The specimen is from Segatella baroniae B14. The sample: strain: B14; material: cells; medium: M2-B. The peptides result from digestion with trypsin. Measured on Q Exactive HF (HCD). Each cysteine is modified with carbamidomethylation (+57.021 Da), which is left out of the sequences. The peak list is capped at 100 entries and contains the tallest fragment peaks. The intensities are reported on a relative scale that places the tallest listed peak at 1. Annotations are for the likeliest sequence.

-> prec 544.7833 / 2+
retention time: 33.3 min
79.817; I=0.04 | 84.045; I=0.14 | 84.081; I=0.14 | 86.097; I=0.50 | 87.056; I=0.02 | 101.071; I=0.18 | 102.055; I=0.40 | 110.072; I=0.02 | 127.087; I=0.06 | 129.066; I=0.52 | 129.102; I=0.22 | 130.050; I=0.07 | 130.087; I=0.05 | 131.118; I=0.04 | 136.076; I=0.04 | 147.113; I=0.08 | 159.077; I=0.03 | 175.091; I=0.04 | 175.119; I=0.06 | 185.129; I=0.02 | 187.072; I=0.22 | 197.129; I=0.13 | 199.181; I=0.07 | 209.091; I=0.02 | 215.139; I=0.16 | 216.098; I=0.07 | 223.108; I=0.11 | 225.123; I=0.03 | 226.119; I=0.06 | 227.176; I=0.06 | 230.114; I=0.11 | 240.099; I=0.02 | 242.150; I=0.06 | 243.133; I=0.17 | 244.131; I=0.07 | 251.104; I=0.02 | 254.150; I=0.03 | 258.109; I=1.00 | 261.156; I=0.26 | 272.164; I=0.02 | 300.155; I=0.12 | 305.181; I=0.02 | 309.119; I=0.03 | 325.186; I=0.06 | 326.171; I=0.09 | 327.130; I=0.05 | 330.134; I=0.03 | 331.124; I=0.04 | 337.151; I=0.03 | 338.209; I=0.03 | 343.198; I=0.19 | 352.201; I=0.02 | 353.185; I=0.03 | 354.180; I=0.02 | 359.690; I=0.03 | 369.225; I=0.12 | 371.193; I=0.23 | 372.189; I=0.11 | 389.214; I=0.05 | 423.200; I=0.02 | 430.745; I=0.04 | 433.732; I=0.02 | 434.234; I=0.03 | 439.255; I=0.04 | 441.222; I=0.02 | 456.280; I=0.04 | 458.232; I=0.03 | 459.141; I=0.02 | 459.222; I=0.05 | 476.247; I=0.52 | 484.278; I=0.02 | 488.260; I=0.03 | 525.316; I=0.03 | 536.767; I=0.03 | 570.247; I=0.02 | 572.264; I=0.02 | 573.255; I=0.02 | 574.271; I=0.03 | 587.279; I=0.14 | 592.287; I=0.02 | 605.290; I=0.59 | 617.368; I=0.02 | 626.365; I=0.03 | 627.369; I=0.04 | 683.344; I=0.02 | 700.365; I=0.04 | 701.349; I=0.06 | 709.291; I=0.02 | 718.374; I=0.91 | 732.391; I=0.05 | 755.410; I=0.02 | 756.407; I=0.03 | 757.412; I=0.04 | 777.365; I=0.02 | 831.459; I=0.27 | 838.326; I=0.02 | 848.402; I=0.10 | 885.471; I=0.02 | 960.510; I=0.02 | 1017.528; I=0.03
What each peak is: Imm-E-H2O at 84.045; Imm-K-NH3 at 84.081; Imm-L/I at 86.097; Imm-N at 87.056; a2 at 101.071; Imm-E at 102.055; b2 at 129.066; y1-H2O at 129.102; y1-NH3 at 130.087; y1 at 147.113; int. GE-CO at 159.077; int. GE at 187.072; int. IL-CO at 199.181; int. EI-CO at 215.139; int. SQ at 216.098; int. EI-H2O at 225.123; int. IL at 227.176; a3 at 230.114; b3-H2O at 240.099; int. EI at 243.133; y2-NH3 at 244.131; b3 at 258.109; y2 at 261.156; int. GEI at 300.155; a4 at 343.198; b4-H2O at 353.185; y6++ at 359.690; b4 at 371.193; y3-NH3 at 372.189; y3 at 389.214; a5 at 456.280; y4-H2O at 458.232; y4-NH3 at 459.222; y4 at 476.247; b5 at 484.278; y5-H2O at 587.279; y5 at 605.290; y6-NH3 at 701.349; y6 at 718.374; y7 at 831.459; y8 at 960.510; y9 at 1017.528
Peptide: AGEILESQNK
Probability: 0.99
PTMs: none
Chemical formula: C45H77N13O18
Monoisotopic mass: 1087.5510 Da
Share of listed intensity explained: 78%
Bonds covered: 9 of 9
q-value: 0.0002
Neutral mass: 1087.552 Da
Residues whose order the peaks leave open: none
Likely also present: AMQETGVPPR, 2+, precursor 543.27. Ions: y1 at 175.119; y3 at 369.225; y5 at 525.316; y6 at 626.365; y7 at 755.410